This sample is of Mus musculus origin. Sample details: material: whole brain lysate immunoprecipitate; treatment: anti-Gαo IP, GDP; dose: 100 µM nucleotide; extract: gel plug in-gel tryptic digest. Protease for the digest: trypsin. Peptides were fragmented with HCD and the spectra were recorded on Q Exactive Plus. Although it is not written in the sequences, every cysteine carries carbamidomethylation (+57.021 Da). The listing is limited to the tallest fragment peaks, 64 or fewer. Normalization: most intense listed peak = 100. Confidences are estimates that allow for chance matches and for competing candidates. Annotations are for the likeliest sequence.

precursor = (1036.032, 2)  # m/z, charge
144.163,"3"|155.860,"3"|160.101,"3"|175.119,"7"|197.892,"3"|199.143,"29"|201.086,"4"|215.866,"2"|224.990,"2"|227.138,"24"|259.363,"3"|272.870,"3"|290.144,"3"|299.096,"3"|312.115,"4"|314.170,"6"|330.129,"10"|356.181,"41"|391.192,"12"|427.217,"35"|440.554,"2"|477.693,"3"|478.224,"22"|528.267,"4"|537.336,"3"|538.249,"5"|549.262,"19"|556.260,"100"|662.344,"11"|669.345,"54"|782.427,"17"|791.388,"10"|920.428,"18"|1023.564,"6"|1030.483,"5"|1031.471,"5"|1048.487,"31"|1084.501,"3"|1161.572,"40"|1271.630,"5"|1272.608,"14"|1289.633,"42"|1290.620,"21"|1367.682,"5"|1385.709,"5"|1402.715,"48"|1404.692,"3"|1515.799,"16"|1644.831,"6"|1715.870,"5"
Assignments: 175.119: y1+ +R, 391.192: y3+ +SE, 478.224: y4+ +S, 549.262: y5+ +A, 662.344: y6+ +L, 791.388: y7+ +E, 920.428: y8+ +E, 1048.487: y9+ +Q, 1161.572: y10+ +L, 1289.633: y11+ +Q, 1402.715: y12+ +L, 1515.799: y13+ +I, 1644.831: y14+ +E, 1715.870: y15+ +A, 227.138: b2+ +[Delta:H(2)C(2)]-SL, 356.181: b3+ +E, 427.217: b4+ +A, 556.260: b5+ +E, 669.345: b6+ +I, 782.427: b7+ +L, 1023.564: b9+ +QL, 1030.483: y9-H2O+, 1271.630: y11-H2O+, 1272.608: y11-NH3+, 538.249: b5-H2O+, 199.143: a2+, 528.267: a5+, 201.086: internal-EA, 314.170: internal-LEA, 330.129: internal-EAE
Leading candidate: [Delta:H(2)C(2)]-SLEAEILQLQEELASSER [highly likely, 90%]
Monoisotopic mass: 2070.0481 Da; Cleavages seen: 15 of 17; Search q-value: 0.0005; Source protein: Myosin-10 (Myh10, Q61879); Residues: 1684-1701; Taxon: Mus musculus